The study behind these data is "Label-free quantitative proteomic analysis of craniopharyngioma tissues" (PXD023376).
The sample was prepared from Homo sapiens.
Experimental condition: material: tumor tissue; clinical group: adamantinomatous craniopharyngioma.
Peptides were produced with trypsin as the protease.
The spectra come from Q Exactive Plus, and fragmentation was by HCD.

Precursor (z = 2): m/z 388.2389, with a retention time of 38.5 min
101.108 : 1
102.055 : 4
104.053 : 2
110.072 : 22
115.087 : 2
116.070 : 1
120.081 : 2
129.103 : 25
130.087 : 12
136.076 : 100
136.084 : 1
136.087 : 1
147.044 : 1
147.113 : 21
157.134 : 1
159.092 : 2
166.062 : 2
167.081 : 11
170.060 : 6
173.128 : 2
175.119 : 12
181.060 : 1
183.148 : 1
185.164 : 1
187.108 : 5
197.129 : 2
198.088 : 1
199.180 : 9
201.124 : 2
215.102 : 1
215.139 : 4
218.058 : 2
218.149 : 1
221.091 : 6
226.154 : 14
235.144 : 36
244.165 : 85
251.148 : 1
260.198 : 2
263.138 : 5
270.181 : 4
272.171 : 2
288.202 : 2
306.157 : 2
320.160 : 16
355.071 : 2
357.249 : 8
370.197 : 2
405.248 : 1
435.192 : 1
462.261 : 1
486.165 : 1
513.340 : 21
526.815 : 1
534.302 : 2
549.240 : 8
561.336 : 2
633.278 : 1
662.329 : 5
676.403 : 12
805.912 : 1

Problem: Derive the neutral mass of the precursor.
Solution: 774.463 Da [(m/z − 1.00728) × 2].

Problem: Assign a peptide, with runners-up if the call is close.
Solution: VYGVIPK
Match probability: 0.99

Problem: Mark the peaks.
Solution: imm K = 101.108, y1-H2O = 129.103, y1-NH3 = 130.087, imm Y = 136.076, y1 = 147.113, int(YG) = 221.091, y2-H2O = 226.154, a2 = 235.144, y2 = 244.165, b2 = 263.138, int(GVI) = 270.181, b3 = 320.160, y3 = 357.249, y5 = 513.340, y6 = 676.403

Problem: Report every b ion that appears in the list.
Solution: b2 and b3.